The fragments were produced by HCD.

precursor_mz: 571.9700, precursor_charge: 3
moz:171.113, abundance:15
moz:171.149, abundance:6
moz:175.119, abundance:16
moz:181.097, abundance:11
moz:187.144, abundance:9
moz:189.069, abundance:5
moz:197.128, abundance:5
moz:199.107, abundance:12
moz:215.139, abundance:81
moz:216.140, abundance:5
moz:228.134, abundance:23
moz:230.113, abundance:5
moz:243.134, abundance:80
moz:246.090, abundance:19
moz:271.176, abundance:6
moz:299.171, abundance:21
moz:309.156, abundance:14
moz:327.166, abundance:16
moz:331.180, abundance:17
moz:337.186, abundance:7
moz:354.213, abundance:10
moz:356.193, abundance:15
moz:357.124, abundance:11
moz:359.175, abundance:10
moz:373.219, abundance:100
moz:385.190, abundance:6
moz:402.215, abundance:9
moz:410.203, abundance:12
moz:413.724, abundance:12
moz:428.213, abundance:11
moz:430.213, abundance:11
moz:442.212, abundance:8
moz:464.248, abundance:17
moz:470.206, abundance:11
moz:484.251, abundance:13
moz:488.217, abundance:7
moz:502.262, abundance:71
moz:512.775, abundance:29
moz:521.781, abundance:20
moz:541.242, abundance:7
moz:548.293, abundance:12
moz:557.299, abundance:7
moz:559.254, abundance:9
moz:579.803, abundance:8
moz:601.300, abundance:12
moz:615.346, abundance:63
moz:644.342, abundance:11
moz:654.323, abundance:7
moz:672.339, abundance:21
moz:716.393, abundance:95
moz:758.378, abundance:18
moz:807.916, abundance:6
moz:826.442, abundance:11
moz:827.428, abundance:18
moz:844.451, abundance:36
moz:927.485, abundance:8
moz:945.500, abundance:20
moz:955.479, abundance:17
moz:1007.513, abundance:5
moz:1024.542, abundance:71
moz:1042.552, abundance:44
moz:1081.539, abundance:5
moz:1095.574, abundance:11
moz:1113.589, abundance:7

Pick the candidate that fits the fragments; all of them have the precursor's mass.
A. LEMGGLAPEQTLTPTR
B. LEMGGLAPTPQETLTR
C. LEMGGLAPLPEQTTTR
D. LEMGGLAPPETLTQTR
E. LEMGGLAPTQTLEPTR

LEMGGLAPTQTLEPTR, option E.

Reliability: 0.90
Peaks accounted for: {"int GL": 171.113, "y1+": 175.119, "int PT-H2O": 181.097, "int MG": 189.069, "int PT": 199.107, "a2+": 215.139, "int GGL": 228.134, "int TQ": 230.113, "b2+": 243.134, "int MGG": 246.090, "y5-H2O++": 299.171, "int PTQ-H2O": 309.156, "int PTQ": 327.166, "y3-NH3+": 356.193, "int MGGL": 359.175, "y3+": 373.219, "y7-H2O++": 413.724, "int PTQT": 428.213, "y8-H2O++": 464.248, "b5-H2O+": 470.206, "y4-H2O+": 484.251, "b5+": 488.217, "y4+": 502.262, "y9-H2O++": 512.775, "y9++": 521.781, "y10-H2O++": 548.293, "y10++": 557.299, "b6+": 601.300, "y5+": 615.346, "a7+": 644.342, "b7-H2O+": 654.323, "b7+": 672.339, "y6+": 716.393, "y7-H2O+": 826.442, "y7-NH3+": 827.428, "y7+": 844.451, "y8-H2O+": 927.485, "y8+": 945.500, "y9-H2O+": 1024.542, "y9+": 1042.552, "b11-H2O+": 1081.539, "y10-H2O+": 1095.574, "y10+": 1113.589}